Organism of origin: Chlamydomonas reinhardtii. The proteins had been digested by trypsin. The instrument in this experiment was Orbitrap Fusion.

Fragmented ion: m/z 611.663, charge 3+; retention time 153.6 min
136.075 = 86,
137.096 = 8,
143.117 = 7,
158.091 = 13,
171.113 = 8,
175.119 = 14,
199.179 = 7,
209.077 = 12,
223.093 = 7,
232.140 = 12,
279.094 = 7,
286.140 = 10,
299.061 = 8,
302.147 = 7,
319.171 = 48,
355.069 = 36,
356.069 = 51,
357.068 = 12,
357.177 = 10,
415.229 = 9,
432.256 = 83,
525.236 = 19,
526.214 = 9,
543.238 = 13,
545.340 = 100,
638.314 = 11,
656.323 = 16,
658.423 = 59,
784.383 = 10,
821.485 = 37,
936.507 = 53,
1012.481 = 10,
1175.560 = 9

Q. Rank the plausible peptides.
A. QDALDLAGLDYLILSGR, 99%

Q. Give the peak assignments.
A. 136.075 Y immonium; 143.117 int(GL-CO); 158.091 y1-NH3; 171.113 int(GL); 175.119 y1; 232.140 y2; 286.140 int(GLD); 302.147 y3-NH3; 319.171 y3; 357.177 int(DLAG); 415.229 y4-NH3; 432.256 y4; 525.236 b5-H2O; 526.214 b5-NH3; 543.238 b5; 545.340 y5; 638.314 b6-H2O; 656.323 b6; 658.423 y6; 784.383 b8; 821.485 y7; 936.507 y8; 1012.481 b10; 1175.560 b11

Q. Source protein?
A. Uncharacterized protein (CHLRE_14g630847v5, A8IUU3), residues 293 to 309.

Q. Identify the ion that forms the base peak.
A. m/z 545.340 is due to y5, that is, the last 5 residues (ILSGR), charge 1+.

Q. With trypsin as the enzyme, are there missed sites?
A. Missed cleavages: none.

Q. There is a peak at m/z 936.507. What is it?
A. At m/z 936.507: y8, corresponding to the last 8 residues (DYLILSGR), charge 1+.